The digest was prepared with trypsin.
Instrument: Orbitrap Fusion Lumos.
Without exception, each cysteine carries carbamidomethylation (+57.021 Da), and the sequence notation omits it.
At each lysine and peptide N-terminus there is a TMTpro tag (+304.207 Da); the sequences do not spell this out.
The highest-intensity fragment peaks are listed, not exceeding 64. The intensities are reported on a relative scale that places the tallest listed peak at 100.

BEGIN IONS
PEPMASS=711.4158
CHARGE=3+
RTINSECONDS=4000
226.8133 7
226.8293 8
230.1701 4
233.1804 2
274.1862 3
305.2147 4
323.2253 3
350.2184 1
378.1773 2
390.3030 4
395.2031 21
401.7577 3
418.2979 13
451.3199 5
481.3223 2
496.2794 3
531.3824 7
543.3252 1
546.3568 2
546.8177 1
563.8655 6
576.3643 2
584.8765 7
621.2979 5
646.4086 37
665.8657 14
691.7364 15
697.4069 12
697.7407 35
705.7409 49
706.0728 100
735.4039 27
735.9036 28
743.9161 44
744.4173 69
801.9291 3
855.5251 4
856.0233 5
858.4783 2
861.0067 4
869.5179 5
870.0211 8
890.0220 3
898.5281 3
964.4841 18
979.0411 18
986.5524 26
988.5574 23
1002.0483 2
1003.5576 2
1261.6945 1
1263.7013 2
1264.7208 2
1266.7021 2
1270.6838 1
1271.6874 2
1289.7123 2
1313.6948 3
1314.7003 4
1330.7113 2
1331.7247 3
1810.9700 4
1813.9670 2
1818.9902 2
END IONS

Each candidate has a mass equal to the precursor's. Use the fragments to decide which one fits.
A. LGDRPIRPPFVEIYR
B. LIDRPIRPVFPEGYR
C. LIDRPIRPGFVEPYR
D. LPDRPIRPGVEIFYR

Chosen: B (LIDRPIRPVFPEGYR). Matched b and y ion counts: 2 for A, 11 for B, 9 for C and 1 for D.

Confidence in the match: high, 99%
Fragment matches: y3 395.2031 | y5 621.2979 | y8 964.4841 | y11²⁺ 665.8657 | y12²⁺ 743.9161 | y12³⁺ 496.2794 | b1 418.2979 | b2 531.3824 | b3 646.4086 | b4²⁺ 401.7577 | b7²⁺ 584.8765 | b12²⁺ 869.5179 | y3-NH3 378.1773 | y11-NH3 1313.6948 | y12-NH3²⁺ 735.4039 | b7-NH3²⁺ 576.3643 | b12-NH3²⁺ 861.0067 | a1 390.3030 | prec-NH3³⁺ 705.7409 | cleaved tag 305.2147 | prec-NH3³⁺ iso1 706.0728 | y12-NH3²⁺ iso1 735.9036 | y12²⁺ iso1 744.4173 | b12²⁺ iso1 870.0211 | y11-NH3 iso1 1314.7003